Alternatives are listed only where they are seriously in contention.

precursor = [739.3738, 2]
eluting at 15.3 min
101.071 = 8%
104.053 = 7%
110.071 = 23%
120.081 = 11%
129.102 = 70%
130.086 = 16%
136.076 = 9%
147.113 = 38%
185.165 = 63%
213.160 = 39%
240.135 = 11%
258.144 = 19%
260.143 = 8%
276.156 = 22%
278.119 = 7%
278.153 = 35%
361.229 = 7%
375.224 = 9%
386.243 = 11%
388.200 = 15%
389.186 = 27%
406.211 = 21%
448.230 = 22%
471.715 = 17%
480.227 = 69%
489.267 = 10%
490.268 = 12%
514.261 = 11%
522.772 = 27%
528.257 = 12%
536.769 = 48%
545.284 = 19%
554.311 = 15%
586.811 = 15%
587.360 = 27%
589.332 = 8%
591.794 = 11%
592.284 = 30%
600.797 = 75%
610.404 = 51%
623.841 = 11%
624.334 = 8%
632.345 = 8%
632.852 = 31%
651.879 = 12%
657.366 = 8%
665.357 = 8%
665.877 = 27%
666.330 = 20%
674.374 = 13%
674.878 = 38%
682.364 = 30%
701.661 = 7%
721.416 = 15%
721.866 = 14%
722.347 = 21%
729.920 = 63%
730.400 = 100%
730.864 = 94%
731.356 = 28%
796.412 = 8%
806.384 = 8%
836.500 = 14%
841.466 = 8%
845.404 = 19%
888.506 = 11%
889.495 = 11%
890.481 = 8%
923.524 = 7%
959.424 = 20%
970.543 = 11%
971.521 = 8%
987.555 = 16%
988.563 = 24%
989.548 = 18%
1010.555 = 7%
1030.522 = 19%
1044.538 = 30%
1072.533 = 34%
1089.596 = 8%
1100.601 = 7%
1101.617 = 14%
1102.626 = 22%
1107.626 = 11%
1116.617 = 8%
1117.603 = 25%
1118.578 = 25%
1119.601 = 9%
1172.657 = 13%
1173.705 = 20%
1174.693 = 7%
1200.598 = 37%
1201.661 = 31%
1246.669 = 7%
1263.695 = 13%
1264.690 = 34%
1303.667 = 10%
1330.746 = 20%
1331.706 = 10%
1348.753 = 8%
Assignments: 101.071 (a1), 104.053 (Imm-M), 110.071 (Imm-H), 129.102 (y1-H2O), 130.086 (y1-NH3), 136.076 (Imm-Y), 147.113 (y1), 260.143 (y2-H2O), 278.153 (y2), 388.200 (y3-H2O), 389.186 (y3-NH3), 406.211 (y3), 448.230 (b3), 471.715 (b7-NH3++), 480.227 (b7++), 528.257 (b4-NH3), 536.769 (b8++), 545.284 (b4), 591.794 (b9-H2O++), 592.284 (b9-NH3++), 600.797 (b9++), 730.864 (precursor-NH3++), 845.404 (b6), 1030.522 (y8), 1044.538 (a8), 1072.533 (b8), 1200.598 (b9)
Possible identities:
1. QYRPHYNIQMK, very strong, 99%
Modified residues: none | Formula: C66H100N20O17S | Precursor mass error: +2.3 ppm | Bonds covered: 7 of 10 | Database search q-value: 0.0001 | Protein match: Excinuclease ABC C subunit domain protein (Amuc_1237, B2URH7) | Location: 68-78 | Order taken from the database: Q1-R3, H5-Y6

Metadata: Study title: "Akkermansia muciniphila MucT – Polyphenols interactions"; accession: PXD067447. The sample was sourced from Akkermansia muciniphila ATCC BAA-835. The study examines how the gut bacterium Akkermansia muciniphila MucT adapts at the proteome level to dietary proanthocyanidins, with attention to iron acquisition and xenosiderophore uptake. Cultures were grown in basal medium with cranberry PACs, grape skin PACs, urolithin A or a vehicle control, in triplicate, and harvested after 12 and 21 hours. The sample: strain: MucT (ATCC BAA-835); material: cells; medium: basal medium; treatment: vehicle control; time: 21 h. Enzyme used for proteolysis: trypsin. The measurements used Orbitrap Exploris 480 as the mass spectrometer and HCD for fragmentation.